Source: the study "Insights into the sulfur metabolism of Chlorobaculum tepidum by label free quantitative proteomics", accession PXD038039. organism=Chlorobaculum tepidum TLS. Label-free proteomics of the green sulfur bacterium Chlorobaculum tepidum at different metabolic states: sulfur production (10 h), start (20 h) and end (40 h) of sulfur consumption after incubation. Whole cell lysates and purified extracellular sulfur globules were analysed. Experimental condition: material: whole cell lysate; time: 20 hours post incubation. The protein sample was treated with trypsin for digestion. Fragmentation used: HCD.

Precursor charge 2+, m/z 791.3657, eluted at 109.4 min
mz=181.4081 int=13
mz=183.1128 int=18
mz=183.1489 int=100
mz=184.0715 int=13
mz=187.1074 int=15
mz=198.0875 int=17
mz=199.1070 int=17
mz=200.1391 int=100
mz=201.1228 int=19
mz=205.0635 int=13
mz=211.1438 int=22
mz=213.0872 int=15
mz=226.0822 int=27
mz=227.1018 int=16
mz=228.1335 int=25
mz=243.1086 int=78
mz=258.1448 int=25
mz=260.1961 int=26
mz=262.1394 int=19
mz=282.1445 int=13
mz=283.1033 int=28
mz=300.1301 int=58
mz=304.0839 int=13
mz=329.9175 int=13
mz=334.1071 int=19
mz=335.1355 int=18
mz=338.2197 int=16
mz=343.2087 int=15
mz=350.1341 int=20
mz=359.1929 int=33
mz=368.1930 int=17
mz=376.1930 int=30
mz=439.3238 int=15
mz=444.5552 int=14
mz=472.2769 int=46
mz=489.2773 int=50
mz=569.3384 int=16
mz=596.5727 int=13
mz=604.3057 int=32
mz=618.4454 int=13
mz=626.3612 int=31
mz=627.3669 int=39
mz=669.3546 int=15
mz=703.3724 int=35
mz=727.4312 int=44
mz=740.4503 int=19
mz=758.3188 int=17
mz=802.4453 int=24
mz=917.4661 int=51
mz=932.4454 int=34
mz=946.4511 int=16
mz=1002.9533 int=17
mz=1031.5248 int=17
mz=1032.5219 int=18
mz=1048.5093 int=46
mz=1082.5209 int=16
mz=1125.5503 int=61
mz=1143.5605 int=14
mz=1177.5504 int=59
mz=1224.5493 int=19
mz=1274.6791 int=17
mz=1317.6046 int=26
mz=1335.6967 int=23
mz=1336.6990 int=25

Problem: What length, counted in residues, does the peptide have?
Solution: It has 14 residues.

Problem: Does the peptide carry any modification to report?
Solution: Yes, the peptide is modified: oxidation on M4.

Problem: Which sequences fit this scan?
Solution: SIGM(ox)EMDVVDISNR - 0.99

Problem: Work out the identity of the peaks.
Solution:
y3 376.1930
y4 489.2773
y5 604.3057
y6 703.3724
y7 802.4453
y8 917.4661
y9 1048.5093
y10 1177.5504
b2 201.1228
b3 258.1448
y12-CH4SO 1317.6046
b2-H2O 183.1128
internal-GM(ox)E 334.1071

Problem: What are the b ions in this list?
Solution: b2 and b3.

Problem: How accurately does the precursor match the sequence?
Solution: m/z calculated: 791.3660. Resulting error: -0.4 ppm.